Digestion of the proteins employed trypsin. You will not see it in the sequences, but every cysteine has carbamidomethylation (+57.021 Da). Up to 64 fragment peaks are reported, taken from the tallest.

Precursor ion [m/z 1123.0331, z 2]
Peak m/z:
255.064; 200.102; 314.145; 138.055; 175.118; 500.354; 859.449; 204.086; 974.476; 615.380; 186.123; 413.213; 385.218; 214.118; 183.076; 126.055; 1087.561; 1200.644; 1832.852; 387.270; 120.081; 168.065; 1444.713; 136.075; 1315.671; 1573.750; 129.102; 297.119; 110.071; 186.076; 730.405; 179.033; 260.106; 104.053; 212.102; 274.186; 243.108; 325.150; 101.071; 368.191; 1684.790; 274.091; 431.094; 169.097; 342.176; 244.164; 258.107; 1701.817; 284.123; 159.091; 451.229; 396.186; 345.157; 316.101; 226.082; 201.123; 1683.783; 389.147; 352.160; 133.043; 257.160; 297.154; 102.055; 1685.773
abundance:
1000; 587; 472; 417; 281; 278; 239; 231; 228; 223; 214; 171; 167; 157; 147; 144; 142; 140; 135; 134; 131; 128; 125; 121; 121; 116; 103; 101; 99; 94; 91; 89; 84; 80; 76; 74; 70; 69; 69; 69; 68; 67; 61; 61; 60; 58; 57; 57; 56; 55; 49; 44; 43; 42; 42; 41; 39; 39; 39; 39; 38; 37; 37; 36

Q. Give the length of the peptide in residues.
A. Peptide length = 19 residues.

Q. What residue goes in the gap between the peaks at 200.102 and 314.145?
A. With a residue mass of 114.043, asparagine (N) matches the gap of 114.043.

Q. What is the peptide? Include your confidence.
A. AQNVMQEEDLIDEDDILVR
Posterior probability: 99%

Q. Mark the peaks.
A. {"101.071": "immonium Q", "102.055": "immonium E", "104.053": "immonium M", "175.118": "y(1)", "183.076": "b(2)-17", "186.123": "NV-28 internal", "200.102": "b(2)", "214.118": "NV internal", "243.108": "QN internal", "257.160": "y(2)-17", "258.107": "QE internal", "260.106": "MQ internal", "274.186": "y(2)", "297.119": "b(3)-17", "314.145": "b(3)", "342.176": "QNV internal", "345.157": "NVM internal", "385.218": "a(4)", "387.270": "y(3)", "389.147": "MQE internal", "396.186": "b(4)-17", "413.213": "b(4)", "500.354": "y(4)", "615.380": "y(5)", "730.405": "y(6)", "859.449": "y(7)", "974.476": "y(8)", "1087.561": "y(9)", "1200.644": "y(10)", "1315.671": "y(11)", "1444.713": "y(12)", "1573.750": "y(13)", "1684.790": "y(14)-17", "1701.817": "y(14)", "1832.852": "y(15)"}

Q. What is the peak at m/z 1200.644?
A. m/z 1200.644 is identified as y(10), representing the last 10 residues (LIDEDDILVR), charge 1+.

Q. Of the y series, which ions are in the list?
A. y1, y2, y3, y4, y5, y6, y7, y8, y9, y10, y11, y12, y13, y14 and y15.

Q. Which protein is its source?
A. Complement component 4, gene 2 (C4b, A0A9K3Y872), residues 754 to 772; the same sequence is also encoded elsewhere (other genes: 1).

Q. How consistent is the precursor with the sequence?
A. That is an error of -2.8 ppm, since the calculated m/z is 1123.0363.